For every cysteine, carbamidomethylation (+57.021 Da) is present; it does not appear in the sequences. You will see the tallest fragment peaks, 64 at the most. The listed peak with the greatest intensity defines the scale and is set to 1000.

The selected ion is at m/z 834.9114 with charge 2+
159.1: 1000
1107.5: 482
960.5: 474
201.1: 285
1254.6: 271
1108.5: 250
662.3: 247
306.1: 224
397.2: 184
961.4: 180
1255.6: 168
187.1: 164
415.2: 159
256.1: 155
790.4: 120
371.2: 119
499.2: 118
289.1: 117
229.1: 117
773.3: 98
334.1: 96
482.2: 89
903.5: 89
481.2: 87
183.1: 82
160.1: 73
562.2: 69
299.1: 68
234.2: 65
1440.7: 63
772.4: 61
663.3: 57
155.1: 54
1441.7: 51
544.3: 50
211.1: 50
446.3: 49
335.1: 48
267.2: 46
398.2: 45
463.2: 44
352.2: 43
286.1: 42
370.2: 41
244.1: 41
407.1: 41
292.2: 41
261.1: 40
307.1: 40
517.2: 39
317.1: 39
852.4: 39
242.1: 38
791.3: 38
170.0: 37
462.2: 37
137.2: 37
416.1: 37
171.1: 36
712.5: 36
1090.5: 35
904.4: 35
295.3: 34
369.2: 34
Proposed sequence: EVWFFGLQYQDTK(+8)
Probability correct: 0.99
Theoretical neutral mass: 1667.8075 Da | Protein's organism: Homo sapiens
Labelled peaks:
155.1  y1 +K(+8)
256.1  y2 +T
371.2  y3 +D
499.2  y4 +Q
662.3  y5 +Y
790.4  y6 +Q
903.5  y7 +L
960.5  y8 +G
1107.5  y9 +F
1254.6  y10 +F
1440.7  y11 +W
229.1  b2 +EV
415.2  b3 +W
562.2  b4 +F
482.2  y4-NH3
772.4  y6-H2O
773.3  y6-NH3
1090.5  y9-NH3
211.1  b2-H2O
397.2  b3-H2O
544.3  b4-H2O
201.1  a2
481.2  y4-H2O or y8 2+
159.1  Imm-W
416.1  b3 M+1
663.3  y5 M+1
791.3  y6 M+1
904.4  y7 M+1
961.4  y8 M+1
1108.5  y9 M+1
1255.6  y10 M+1
1441.7  y11 M+1

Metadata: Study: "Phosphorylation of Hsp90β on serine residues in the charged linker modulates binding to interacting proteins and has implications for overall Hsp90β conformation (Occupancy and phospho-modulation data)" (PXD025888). Origin (species): Homo sapiens. These spectra were measured on Orbitrap Fusion. The fragment scans are low resolution (about ±0.5 m/z).